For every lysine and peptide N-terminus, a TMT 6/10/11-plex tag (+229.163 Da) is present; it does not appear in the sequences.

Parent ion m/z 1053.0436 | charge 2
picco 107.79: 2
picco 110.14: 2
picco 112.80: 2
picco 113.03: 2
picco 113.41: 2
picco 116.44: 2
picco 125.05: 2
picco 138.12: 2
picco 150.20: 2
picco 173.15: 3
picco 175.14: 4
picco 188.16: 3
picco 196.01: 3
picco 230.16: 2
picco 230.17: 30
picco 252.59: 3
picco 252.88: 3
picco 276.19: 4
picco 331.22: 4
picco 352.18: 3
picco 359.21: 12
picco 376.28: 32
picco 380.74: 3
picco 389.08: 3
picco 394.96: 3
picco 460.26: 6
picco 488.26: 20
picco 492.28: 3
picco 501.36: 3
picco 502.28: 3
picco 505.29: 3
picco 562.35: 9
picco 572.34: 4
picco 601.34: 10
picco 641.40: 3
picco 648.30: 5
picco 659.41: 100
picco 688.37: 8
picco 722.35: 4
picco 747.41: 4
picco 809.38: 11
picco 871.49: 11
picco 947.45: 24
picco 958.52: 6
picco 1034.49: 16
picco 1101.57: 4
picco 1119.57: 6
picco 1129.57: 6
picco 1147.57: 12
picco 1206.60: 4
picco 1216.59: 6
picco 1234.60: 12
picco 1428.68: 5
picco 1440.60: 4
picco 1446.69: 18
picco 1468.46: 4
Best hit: EELSSGDSLSPDPWK
Conf.: 99%
Modifications: only the fixed ones
Molecular formula: C87[13C]8H147N19[15N]2O32
Calculated monoisotopic mass: 2104.0730 Da
Intensity explained: 77%
Cleavages seen: 11 of 14
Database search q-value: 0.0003
Protein: Afadin (AFDN, A0A8C0RDW1)
Location: 1510-1524
Protein's organism: Canis lupus
Observed mass: 2104.073 Da
Order not fixed by the main ion series: S5-D7, P11-D12
What each peak is:
m/z 230.17: intact tag
m/z 331.22: a(1)
m/z 359.21: b(1)
m/z 376.28: y(1)
m/z 460.26: a(2)
m/z 488.26: b(2)
m/z 562.35: y(2)
m/z 601.34: b(3)
m/z 641.40: y(3)-H2O
m/z 659.41: y(3)
m/z 688.37: b(4)
m/z 871.49: y(5)
m/z 947.45: b(7)
m/z 958.52: y(6)
m/z 1034.49: b(8)
m/z 1119.57: a(9)
m/z 1129.57: b(9)-H2O
m/z 1147.57: b(9)
m/z 1206.60: a(10)
m/z 1216.59: b(10)-H2O
m/z 1234.60: b(10)
m/z 1428.68: b(12)-H2O
m/z 1446.69: b(12)

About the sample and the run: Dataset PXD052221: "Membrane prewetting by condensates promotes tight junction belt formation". The biological material was derived from Canis lupus familiaris. Sample details: strain: MDCK-II. Protease used: trypsin. Instrument: Orbitrap Fusion Lumos.